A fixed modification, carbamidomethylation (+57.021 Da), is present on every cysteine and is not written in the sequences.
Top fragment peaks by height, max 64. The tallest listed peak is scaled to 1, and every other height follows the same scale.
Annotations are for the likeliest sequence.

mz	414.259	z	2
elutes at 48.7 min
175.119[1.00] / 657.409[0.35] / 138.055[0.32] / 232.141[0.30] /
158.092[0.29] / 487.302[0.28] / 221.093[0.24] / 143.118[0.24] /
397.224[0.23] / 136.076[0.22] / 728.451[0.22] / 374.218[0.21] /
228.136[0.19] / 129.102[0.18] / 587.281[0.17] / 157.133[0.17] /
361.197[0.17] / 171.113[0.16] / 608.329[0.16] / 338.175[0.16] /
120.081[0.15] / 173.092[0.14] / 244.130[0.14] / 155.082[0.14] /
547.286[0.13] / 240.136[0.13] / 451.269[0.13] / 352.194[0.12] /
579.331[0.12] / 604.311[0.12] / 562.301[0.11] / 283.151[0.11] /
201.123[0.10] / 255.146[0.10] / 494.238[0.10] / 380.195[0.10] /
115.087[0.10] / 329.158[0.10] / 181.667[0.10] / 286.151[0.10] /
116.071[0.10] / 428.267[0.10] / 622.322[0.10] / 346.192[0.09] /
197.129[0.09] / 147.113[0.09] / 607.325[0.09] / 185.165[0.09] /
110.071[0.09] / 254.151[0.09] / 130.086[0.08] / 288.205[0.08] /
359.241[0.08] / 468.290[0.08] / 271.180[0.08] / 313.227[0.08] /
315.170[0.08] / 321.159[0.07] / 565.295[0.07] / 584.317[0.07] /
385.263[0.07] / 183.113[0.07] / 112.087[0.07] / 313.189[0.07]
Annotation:
175.119: y1
232.141: y2
374.218: y4
487.302: y5
657.409: y7
728.451: y8
171.113: b2
228.136: b3
158.092: y1-NH3
286.151: y3-NH3
143.118: a2
313.189: internal IAAG
112.087: imm. R-NH3
What it could be:
* VAGLIAAGR (99%)
Chemical formula: C36H66N12O10; Monoisotopic mass: 826.5025 Da; Source protein: GCN5-related N-acetyltransferase (Rv2867c, I6XFI7); Position in protein: 185-193; Organism: Mycobacterium tuberculosis; Precursor neutral mass: 826.503 Da

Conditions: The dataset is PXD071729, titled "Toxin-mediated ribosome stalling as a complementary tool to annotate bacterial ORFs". Sample species: Mycobacterium tuberculosis H37Rv. The proteins had been digested by trypsin. Mass spectrometer used: Orbitrap Eclipse.